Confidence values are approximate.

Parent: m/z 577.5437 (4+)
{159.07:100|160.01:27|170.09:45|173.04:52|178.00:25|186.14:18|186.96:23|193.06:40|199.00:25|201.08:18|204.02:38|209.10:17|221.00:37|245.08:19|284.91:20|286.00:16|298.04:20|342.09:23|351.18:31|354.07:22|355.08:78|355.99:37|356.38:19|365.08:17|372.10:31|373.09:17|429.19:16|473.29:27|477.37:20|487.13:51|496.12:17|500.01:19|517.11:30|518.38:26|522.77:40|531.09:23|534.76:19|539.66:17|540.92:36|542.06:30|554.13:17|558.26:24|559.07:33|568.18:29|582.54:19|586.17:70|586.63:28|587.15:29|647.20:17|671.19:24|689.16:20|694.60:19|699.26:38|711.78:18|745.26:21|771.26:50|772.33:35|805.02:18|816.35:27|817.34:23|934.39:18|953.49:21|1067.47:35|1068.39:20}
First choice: GGKEDVIWELLNHAQEHFGK (very high)
Molecular formula: C104H155N29O31; Theoretical neutral mass: 2306.1444 Da; Precursor error: +0.6 ppm; Measured neutral mass: 2306.146 Da; Residues the ladder does not order: G1-E4, E9-L11, Q15-H17, G19-K20
Identified fragments:
159.07 → imm W
355.08 → b4-NH3
586.17 → b6
487.13 → b5
699.26 → b7
204.02 → y2
1067.47 → y9
351.18 → y3
372.10 → b4
568.18 → b6-H2O
816.35 → y7
354.07 → b4-H2O
745.26 → y6
953.49 → y8
477.37 → y8^2
1068.39 → y9 isotope
805.02 → y13^2
711.78 → y12^2

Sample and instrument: Cleaved with trypsin. Dissociation method: HCD. Expect fragment mass errors of up to 0.5 m/z.